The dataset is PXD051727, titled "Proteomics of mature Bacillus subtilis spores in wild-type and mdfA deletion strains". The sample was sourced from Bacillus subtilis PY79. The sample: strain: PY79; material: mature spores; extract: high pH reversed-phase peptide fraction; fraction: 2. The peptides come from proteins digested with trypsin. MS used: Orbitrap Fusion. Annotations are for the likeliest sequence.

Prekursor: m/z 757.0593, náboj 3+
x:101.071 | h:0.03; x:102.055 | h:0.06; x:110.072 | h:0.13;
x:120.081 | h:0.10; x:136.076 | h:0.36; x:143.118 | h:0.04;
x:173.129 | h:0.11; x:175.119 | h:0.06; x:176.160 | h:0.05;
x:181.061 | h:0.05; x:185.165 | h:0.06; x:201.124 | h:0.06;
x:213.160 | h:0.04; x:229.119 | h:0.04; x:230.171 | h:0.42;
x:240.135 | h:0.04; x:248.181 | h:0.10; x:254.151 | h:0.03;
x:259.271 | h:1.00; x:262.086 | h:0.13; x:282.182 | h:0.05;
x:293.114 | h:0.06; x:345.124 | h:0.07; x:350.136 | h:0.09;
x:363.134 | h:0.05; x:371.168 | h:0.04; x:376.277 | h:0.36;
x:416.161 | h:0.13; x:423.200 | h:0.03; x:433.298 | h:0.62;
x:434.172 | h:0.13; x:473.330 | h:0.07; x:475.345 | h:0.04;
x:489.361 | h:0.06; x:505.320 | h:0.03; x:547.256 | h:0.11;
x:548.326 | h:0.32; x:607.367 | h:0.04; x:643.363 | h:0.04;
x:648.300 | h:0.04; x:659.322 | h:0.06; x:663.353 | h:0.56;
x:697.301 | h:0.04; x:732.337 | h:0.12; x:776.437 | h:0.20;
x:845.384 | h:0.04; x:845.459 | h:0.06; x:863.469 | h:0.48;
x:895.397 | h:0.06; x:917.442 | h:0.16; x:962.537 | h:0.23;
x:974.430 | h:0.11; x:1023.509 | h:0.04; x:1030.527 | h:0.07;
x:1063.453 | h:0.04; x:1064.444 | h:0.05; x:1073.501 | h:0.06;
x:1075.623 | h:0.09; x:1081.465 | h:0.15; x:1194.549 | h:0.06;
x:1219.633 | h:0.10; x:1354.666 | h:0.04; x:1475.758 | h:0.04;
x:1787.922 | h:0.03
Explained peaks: imm Q 101.07 | imm E 102.06 | imm Y 136.08 | int(SL-28) 173.13 | int(IV-28) 185.17 | int(SL) 201.12 | int(IV) 213.16 | int(LD) 229.12 | intact tag 230.17 | b2 262.09 | int(YE) 293.11 | b3-18 345.12 | int(YEG) 350.14 | b3 363.13 | y1 376.28 | b4-18 416.16 | y2 433.30 | b4 434.17 | b5 547.26 | y3 548.33 | y4 663.35 | b7 732.34 | y5 776.44 | y6-18 845.46 | y6 863.47 | b8 895.40 | y7 962.54 | b10-18 1063.45 | b10-17 1064.44 | y8 1075.62 | b10 1081.47 | b11 1194.55
Putative IDs: {"NM(ox)TAIGQYEGIIVSLDDGK(tmt)": "99%"}
Modifications: oxidation on M2 and a TMT 6/10/11-plex tag on K19
Chemical formula: C95[13C]4H162N23[15N]O34S
Precursor mass error: +2.2 ppm
Bond coverage: 15 of 18
Residues whose order the peaks leave open: N1-M2, G6-Q7, E9-G10